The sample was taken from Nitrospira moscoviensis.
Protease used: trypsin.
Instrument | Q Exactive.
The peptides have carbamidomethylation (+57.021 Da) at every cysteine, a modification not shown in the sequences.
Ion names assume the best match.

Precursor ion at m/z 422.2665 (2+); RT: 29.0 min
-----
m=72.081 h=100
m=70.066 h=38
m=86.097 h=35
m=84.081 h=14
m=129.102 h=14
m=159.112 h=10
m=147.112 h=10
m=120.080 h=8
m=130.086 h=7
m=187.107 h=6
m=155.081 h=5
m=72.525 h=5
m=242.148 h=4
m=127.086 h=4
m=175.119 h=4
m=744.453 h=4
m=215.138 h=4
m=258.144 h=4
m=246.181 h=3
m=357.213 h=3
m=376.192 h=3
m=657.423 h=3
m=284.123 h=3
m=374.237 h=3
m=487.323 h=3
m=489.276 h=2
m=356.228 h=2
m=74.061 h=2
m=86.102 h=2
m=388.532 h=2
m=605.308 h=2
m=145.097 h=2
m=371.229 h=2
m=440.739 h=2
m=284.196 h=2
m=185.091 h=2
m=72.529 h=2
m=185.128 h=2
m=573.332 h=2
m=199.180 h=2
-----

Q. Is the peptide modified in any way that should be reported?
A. Modifications to report: none.

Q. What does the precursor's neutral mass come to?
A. 842.518 Da; that is (m/z − 1.00728) times 2.

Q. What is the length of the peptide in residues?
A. Number of residues: 8.

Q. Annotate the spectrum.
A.
m/z 147.112: y1 +K
m/z 246.181: y2 +V
m/z 374.237: y3 +Q
m/z 487.323: y4 +I
m/z 657.423: y6 +GL
m/z 744.453: y7 +S
m/z 187.107: b2 +VS
m/z 357.213: b4 +GL
m/z 129.102: y1-H2O
m/z 130.086: y1-NH3
m/z 356.228: y3-H2O
m/z 159.112: a2
m/z 242.148: IQ internal
m/z 258.144: SGL internal
m/z 284.196: GLI internal
m/z 371.229: SGLI internal
m/z 72.081: imm V
m/z 84.081: imm K-NH3
m/z 86.097: imm L/I

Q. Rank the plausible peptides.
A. VSGLIQVK
Estimated confidence: 0.99